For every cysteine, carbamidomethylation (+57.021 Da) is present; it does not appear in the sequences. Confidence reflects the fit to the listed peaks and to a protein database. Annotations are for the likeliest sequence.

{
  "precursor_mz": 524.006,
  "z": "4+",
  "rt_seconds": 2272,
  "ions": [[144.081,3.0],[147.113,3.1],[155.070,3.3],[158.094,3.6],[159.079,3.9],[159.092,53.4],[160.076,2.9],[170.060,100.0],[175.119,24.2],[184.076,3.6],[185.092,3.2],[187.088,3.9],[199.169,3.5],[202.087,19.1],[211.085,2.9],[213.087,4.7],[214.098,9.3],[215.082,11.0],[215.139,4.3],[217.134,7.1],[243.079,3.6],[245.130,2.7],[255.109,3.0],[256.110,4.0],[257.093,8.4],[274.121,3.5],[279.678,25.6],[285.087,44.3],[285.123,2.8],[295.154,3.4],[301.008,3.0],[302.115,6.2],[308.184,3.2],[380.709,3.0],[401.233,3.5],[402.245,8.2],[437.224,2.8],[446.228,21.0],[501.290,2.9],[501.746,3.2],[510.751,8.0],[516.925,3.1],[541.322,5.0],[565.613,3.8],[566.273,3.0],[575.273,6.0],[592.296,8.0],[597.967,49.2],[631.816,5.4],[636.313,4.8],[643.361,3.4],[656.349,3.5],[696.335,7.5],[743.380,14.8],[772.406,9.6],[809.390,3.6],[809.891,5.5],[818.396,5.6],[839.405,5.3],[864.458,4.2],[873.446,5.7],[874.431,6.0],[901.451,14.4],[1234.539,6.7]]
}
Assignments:
159.092: imm. W
597.967: y_14+++
279.678: y_4++
175.119: y_1+
446.228: y_7++
743.380: y_6-NH3+
772.406: int PFRELE
402.245: y_3+
510.751: y_8++
696.335: y_11++
217.134: int PF-CO
302.115: b_2+
575.273: y_9++
874.431: y_7-NH3+
873.446: y_7-H2O+
631.816: y_10++
839.405: y_13-NH3++
541.322: y_4-NH3+
636.313: y_15+++
213.087: int DP
565.613: y_13+++
158.094: y_1-NH3+
274.121: a_2+
656.349: y_5-NH3+
401.233: int PFR
643.361: int PFREL
501.746: y_8-H2O++
185.092: int DP-CO
380.709: y_6++
566.273: y_9-H2O++
437.224: y_7-H2O++
245.130: int PF
First choice: WDPFRELEEMSDRLNR, probability 0.99
Modifications: none | Chemical formula: C90H137N27O29S | Monoisotopic mass: 2091.9796 Da | Protein's organism: Nitrospira moscoviensis | Neutral mass: 2091.995 Da | Order not shown by the fragments: F4-R5, S11-D12, L14-N15

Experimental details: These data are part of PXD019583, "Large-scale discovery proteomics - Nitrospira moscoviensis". The sample under study is from Nitrospira moscoviensis. Sample details: strain: M-1; genome: NZ_CP011801.1; material: cells; medium: NOB mineral salts medium with nitrite; setting: membrane bioreactor, steady state; extract: membrane protein fraction (DDM solubilised). Digest: trypsin. The experiment used Q Exactive as its mass spectrometer.